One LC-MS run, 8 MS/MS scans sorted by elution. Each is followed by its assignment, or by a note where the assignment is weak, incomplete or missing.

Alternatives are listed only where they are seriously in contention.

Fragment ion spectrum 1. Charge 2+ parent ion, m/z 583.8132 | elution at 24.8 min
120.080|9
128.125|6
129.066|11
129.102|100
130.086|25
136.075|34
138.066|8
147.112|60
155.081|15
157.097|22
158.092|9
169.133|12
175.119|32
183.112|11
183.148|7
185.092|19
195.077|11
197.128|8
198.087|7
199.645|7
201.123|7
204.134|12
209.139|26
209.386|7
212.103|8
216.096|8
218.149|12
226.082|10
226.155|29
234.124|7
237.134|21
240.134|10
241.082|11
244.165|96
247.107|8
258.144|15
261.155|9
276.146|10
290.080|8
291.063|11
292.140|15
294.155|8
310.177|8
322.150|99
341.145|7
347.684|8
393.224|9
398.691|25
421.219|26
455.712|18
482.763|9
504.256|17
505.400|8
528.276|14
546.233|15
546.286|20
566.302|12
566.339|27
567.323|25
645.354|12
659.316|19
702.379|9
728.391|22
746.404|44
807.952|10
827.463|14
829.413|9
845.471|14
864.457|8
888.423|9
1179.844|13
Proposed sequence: [Delta:H(2)C(2)]-SAHVTVSGGTPK (highly likely, 90%)
Cleavages seen: 7 of 11; Measured neutral mass: 1165.612 Da
What each peak is:
| m/z | ion |
|---|---|
| 129.102 | y1-H2O |
| 322.150 | b3 |
| 244.165 | y2 |
| 147.112 | y1 |
| 746.404 | y8 |
| 226.155 | y2-H2O |
| 209.139 | int HV-CO |
| 421.219 | b4 |
| 130.086 | y1-NH3 |
| 157.097 | a2 |
| 728.391 | y8-H2O |
| 237.134 | int HV |
| 546.286 | y6 |
| 185.092 | b2 |
| 504.256 | b5-H2O |
| 845.471 | y9 |
| 528.276 | y6-H2O |
| 827.463 | y9-H2O |
| 645.354 | y7 |
| 183.112 | int VT-H2O |
| 482.763 | y10-H2O++ |
| 393.224 | a4 |
| 294.155 | a3 |
| 216.096 | int GGT |
| 198.087 | int GGT-H2O |
| 201.123 | int VT |

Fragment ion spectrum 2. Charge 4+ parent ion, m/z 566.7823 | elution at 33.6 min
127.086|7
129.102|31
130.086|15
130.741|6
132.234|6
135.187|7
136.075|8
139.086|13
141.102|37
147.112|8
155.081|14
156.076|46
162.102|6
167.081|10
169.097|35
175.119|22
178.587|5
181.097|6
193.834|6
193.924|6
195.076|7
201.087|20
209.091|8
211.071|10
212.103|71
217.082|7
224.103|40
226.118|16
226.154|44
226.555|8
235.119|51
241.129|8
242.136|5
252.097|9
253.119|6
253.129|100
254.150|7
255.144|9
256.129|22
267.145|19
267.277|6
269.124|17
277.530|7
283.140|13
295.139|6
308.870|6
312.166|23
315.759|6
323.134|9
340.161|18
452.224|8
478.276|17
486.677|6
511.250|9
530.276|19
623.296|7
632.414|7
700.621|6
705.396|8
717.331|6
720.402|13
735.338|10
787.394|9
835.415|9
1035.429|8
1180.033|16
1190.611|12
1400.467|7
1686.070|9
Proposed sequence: [Carbamidomethyl]-GPGAPASPSASHPQGLDTTPKPH (less likely, 25%)
Measured neutral mass: 2263.100 Da
What each peak is:
| m/z | ion |
|---|---|
| 253.129 | y2 |
| 212.103 | b2 |
| 235.119 | y2-H2O |
| 156.076 | y1 |
| 312.166 | a4 |
| 256.129 | int PAS |
| 340.161 | b4 |
| 478.276 | y4 |
| 269.124 | b3 |
| 226.118 | int PGA |
| 283.140 | int PQG |
| 1190.611 | y11 |
| 511.250 | int PQGLD |
| 835.415 | y16++ |
| 241.129 | a3 |

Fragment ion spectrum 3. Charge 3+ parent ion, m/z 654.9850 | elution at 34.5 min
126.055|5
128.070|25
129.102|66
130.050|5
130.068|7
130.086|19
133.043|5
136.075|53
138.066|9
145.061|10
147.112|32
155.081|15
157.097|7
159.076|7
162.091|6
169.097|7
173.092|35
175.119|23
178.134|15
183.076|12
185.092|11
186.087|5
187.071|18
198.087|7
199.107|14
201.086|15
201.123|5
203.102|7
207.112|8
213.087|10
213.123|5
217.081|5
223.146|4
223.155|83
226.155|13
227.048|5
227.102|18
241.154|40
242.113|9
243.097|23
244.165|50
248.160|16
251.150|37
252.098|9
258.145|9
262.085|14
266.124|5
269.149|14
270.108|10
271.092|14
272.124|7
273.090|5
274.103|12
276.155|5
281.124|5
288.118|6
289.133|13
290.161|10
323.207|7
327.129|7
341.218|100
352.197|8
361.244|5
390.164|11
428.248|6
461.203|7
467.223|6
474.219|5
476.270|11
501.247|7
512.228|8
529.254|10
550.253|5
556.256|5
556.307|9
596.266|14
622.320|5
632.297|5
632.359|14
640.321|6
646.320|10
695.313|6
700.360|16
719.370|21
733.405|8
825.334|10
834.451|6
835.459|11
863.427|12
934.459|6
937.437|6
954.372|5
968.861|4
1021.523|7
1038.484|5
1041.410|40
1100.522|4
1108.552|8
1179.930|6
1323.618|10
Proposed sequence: HITC[Carbamidomethyl]KPEYAYGSAGSPPK (almost certain, 99%)
Cleavages seen: 12 of 17; Measured neutral mass: 1961.933 Da; Termini: one end was not made by the enzyme
What each peak is:
| m/z | ion |
|---|---|
| 341.218 | y3 |
| 223.155 | a2 |
| 129.102 | y1-H2O |
| 136.075 | immonium Y |
| 244.165 | y2 |
| 251.150 | b2 |
| 147.112 | y1 |
| 719.370 | b6-H2O |
| 130.086 | y1-NH3 |
| 700.360 | y8 |
| 226.155 | y2-H2O |
| 863.427 | y9 |
| 390.164 | int PEY |
| 1323.618 | y13 |
| 242.113 | int GSP |
| 556.307 | y6 |
| 512.228 | b4 |
| 352.197 | b3 |
| 461.203 | int PEYA |
| 323.207 | y3-H2O |
| 695.313 | b12-H2O++ |
| 428.248 | y4 |
| 934.459 | y10 |
| 640.321 | b5 |
| 632.297 | b10++ |
| 133.043 | immonium C(cam) |
| 1100.522 | b9 |

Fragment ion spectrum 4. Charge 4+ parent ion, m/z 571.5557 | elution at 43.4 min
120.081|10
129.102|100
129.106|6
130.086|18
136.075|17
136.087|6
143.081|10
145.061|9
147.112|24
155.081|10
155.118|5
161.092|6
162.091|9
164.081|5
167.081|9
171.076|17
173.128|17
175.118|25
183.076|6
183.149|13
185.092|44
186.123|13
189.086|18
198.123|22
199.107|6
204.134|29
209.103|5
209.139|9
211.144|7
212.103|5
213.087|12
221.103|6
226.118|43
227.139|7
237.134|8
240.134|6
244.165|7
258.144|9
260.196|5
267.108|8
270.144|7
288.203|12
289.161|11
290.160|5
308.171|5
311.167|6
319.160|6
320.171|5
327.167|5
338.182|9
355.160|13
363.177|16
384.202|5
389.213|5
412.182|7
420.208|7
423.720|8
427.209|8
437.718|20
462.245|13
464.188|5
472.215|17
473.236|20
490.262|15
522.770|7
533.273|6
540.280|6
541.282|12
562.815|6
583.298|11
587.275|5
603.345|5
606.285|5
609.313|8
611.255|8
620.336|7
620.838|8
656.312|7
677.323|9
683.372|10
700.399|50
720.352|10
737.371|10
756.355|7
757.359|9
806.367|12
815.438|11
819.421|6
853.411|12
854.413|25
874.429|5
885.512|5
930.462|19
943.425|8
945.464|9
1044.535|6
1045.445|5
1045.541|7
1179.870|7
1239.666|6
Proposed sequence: [Delta:H(2)C(2)]-AQHVFQHAVPQEGKPITNQK (highly likely, 85%)
Cleavages seen: 14 of 19; Measured neutral mass: 2282.194 Da
What each peak is:
| m/z | ion |
|---|---|
| 129.102 | y1-H2O |
| 700.399 | y6 |
| 226.118 | b2 |
| 147.112 | y1 |
| 198.123 | a2 |
| 437.718 | b7++ |
| 473.236 | b8++ |
| 130.086 | y1-NH3 |
| 363.177 | b3 |
| 490.262 | y4 |
| 462.245 | b4 |
| 355.160 | int PQE |
| 120.081 | immonium F |
| 683.372 | y6-NH3 |
| 737.371 | b6 |
| 945.464 | b8 |
| 258.144 | y2-NH3 |
| 620.838 | y11++ iso1 |
| 609.313 | b5 |
| 522.770 | b9++ |
| 412.182 | int PQEG |
| 620.336 | y11++ |
| 1045.541 | b9 iso1 |
| 1239.666 | y11 |
| 1044.535 | b9 |
| 540.280 | int PQEGK |
| 308.171 | int HAV |
| 885.512 | y8 |
| 603.345 | y5 |
| 389.213 | y3 |
| 384.202 | int HVF |
| 874.429 | b7 |

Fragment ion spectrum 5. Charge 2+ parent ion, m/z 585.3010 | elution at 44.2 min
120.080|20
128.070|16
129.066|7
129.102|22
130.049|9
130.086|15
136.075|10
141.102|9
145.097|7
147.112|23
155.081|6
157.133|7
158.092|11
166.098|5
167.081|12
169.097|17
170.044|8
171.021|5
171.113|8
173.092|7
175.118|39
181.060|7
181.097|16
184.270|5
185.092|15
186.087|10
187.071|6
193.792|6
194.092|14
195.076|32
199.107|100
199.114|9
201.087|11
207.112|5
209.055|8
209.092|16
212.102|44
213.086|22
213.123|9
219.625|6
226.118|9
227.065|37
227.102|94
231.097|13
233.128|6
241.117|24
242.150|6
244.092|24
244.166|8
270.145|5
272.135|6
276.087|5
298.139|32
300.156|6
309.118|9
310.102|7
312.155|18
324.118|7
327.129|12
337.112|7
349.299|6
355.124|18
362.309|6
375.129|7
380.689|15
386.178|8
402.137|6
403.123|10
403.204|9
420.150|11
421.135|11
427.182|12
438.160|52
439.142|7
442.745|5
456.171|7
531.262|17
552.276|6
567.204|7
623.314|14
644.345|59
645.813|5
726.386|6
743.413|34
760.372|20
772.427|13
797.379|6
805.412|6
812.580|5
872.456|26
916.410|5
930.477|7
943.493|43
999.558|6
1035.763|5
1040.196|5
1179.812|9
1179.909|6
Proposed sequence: [Delta:H(2)C(2)]-EAAEVLQNNR (highly likely, 90%)
Cleavages seen: 7 of 9; Measured neutral mass: 1168.587 Da
What each peak is:
| m/z | ion |
|---|---|
| 199.107 | a2 |
| 227.102 | b2 |
| 644.345 | y5 |
| 943.493 | y8 |
| 175.118 | y1 |
| 743.413 | y6 |
| 298.139 | b3 |
| 872.456 | y7 |
| 531.262 | y4 |
| 128.070 | a1 |
| 209.092 | b2-H2O |
| 427.182 | b4 |
| 158.092 | y1-NH3 |
| 403.204 | y3 |
| 386.178 | y3-NH3 |
| 272.135 | y2-NH3 |
| 300.156 | int AEV |
| 726.386 | y6-NH3 |
| 270.145 | a3 |

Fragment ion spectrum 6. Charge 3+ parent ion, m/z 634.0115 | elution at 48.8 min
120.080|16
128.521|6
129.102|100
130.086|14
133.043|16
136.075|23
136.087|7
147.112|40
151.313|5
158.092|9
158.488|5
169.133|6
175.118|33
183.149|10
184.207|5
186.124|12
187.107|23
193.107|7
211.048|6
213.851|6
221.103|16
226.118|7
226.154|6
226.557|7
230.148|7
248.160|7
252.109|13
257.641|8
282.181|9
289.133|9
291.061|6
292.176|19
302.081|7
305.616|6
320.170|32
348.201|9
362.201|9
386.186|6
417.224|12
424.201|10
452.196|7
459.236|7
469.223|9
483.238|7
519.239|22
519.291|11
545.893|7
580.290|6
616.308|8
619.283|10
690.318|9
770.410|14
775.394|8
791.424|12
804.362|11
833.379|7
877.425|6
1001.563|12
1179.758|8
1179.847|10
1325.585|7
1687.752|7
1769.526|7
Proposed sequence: [Delta:H(2)C(2)]-HGVPPPC[Carbamidomethyl]KPLASASISQK (highly likely, 85%)
Cleavages seen: 9 of 17; Measured neutral mass: 1899.013 Da
What each peak is:
| m/z | ion |
|---|---|
| 129.102 | y1-H2O |
| 147.112 | y1 |
| 320.170 | b3 |
| 292.176 | a3 |
| 133.043 | immonium C(cam) |
| 221.103 | b2 |
| 130.086 | y1-NH3 |
| 1001.563 | y10 |
| 791.424 | y8 |
| 417.224 | b4 |
| 282.181 | int PLA |
| 362.201 | y3 |
| 257.641 | b5++ |
| 452.196 | int PPPC[Carbamidomethyl] |
| 193.107 | a2 |
| 136.087 | a1 |
| 483.238 | int PPC[Carbamidomethyl]K |
| 580.290 | int PPPC[Carbamidomethyl]K |
| 386.186 | b7++ |

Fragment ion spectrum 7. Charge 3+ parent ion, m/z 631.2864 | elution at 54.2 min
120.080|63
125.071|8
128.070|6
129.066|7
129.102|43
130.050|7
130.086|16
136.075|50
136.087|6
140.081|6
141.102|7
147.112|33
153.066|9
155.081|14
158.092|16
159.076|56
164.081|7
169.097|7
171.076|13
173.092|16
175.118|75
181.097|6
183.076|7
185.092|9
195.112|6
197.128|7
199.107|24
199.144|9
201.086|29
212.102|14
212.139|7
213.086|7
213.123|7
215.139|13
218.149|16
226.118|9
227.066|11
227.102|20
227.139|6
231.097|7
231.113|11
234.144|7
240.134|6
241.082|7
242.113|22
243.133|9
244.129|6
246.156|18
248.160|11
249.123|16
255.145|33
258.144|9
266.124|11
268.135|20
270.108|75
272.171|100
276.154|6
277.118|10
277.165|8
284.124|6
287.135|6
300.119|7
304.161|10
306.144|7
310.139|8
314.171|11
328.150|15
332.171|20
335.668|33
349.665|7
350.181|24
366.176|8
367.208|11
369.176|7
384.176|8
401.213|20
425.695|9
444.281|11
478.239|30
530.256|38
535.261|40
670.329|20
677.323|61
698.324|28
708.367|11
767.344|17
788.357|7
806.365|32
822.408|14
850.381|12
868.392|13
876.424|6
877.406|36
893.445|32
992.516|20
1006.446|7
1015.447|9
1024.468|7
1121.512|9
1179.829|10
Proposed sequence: [Delta:H(2)C(2)]-VSHQGYSTEAEFEEPR (highly likely, 90%)
Cleavages seen: 13 of 15; Measured neutral mass: 1890.837 Da
What each peak is:
| m/z | ion |
|---|---|
| 272.171 | y2 |
| 175.118 | y1 |
| 120.080 | immonium F |
| 677.323 | y5 |
| 136.075 | immonium Y |
| 535.261 | b5 |
| 530.256 | y4 |
| 877.406 | y7 |
| 255.145 | y2-NH3 |
| 806.365 | y6 |
| 478.239 | b4 |
| 201.086 | int EA |
| 698.324 | b6 |
| 350.181 | b3 |
| 199.107 | int EP-CO |
| 401.213 | y3 |
| 268.135 | b5++ |
| 227.102 | int EP |
| 332.171 | b3-H2O |
| 670.329 | a6 |
| 767.344 | b7-H2O |
| 249.123 | int EF-CO |
| 173.092 | int EA-CO |
| 158.092 | y1-NH3 |
| 868.392 | b8-H2O |
| 231.113 | b4-NH3++ |
| 266.124 | int HQ |
| 277.118 | int EF |
| 1015.447 | b9 |
| 384.176 | b7-H2O++ |
| 231.097 | int TE |
| 183.076 | int EA-H2O |
| 1006.446 | y8 |
| 788.357 | y6-H2O |
| 349.665 | b6++ |
| 213.086 | int TE-H2O |
| 213.123 | b2 |
| 195.112 | b2-H2O |

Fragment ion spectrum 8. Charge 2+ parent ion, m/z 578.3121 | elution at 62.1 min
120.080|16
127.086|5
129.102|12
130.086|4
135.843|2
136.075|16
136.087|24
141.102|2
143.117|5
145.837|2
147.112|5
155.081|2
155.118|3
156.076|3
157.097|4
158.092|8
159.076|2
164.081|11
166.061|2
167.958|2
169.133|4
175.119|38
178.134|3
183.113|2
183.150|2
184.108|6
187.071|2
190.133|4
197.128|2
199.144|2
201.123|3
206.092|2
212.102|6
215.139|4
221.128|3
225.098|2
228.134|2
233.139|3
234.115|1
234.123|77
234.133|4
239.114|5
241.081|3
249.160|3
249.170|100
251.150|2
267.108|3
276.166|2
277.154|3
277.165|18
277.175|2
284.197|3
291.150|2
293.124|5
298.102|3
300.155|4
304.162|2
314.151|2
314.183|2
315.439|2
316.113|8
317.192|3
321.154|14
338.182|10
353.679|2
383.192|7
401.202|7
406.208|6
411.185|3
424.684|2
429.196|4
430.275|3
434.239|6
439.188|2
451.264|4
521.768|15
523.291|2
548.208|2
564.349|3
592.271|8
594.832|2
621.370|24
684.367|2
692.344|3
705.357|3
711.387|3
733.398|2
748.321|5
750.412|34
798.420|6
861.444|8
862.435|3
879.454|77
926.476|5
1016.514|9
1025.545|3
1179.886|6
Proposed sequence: [Delta:H(2)C(2)]-LHEEGIIYR (highly likely, 85%)
Cleavages seen: 8 of 8; Measured neutral mass: 1154.610 Da
What each peak is:
| m/z | ion |
|---|---|
| 249.170 | a2 |
| 879.454 | y7 |
| 175.119 | y1 |
| 750.412 | y6 |
| 621.370 | y5 |
| 277.165 | b2 |
| 136.075 | immonium Y |
| 321.154 | y2-NH3 |
| 338.182 | y2 |
| 1016.514 | y8 |
| 861.444 | y7-H2O |
| 592.271 | b5 |
| 316.113 | int EEG |
| 158.092 | y1-NH3 |
| 406.208 | b3 |
| 434.239 | y3-NH3 |
| 239.114 | int HE-CO |
| 451.264 | y3 |
| 429.196 | int EEGI |
| 300.155 | int EGI |
| 298.102 | int EEG-H2O |
| 277.154 | int IY |
| 249.160 | int IY-CO |
| 705.357 | b6 |
| 862.435 | y7-NH3 |
| 284.197 | int GII |
| 267.108 | int HE |
| 564.349 | y4 |
| 187.071 | int EG |
| 159.076 | int EG-CO |

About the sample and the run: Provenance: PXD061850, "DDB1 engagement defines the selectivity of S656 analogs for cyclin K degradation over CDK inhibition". Organism: Homo sapiens. The study characterises S656, a molecular glue degrader that drives CRL4-dependent degradation of cyclin K, found in a phenotypic screen of primary acute myeloid leukemia specimens. Whole-proteome mass spectrometry compared OCI-AML5 cells treated for 5 hours with 8 µM S656 or DMSO vehicle in biological triplicate. OCI-AML5 cells treated with DMSO or 8 µM S656 for 5 h, lysed in Triton X-100 buffer, trypsin digested; Q Exactive HF with FAIMS stepping six compensation voltages, m/z 540-661 window; PEAKS X Pro and DEP analysis. Recorded for this sample: strain: OCI-AML5; material: cells. Cleaved with trypsin. Tandem mass spectra were obtained on Q Exactive HF by means of HCD fragmentation.